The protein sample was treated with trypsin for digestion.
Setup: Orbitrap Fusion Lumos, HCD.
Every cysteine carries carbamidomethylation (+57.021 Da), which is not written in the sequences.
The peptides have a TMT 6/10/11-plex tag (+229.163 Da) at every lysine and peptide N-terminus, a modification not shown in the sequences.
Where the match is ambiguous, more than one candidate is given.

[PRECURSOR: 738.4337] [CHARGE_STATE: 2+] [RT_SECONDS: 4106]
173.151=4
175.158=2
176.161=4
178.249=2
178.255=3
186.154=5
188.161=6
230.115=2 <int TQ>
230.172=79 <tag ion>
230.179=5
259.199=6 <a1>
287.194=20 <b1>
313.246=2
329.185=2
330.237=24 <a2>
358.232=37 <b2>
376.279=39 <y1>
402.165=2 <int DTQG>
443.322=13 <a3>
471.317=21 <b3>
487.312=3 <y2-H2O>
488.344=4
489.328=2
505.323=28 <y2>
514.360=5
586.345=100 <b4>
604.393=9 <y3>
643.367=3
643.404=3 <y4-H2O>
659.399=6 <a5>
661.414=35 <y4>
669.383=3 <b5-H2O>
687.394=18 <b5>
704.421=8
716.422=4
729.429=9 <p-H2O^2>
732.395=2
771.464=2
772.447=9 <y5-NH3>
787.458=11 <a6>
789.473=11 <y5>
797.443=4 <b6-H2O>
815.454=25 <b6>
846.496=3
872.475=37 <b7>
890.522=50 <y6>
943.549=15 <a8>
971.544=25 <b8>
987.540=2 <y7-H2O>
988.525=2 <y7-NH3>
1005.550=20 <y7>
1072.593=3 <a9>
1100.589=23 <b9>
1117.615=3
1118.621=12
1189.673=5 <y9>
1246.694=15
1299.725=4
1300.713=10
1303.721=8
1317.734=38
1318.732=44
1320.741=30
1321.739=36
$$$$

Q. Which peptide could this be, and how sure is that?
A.
* GALDTQGVQ(+0.98)K, 0.99

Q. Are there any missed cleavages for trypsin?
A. None present.

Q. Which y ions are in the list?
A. y1, y2, y3, y4, y5, y6, y7 and y9.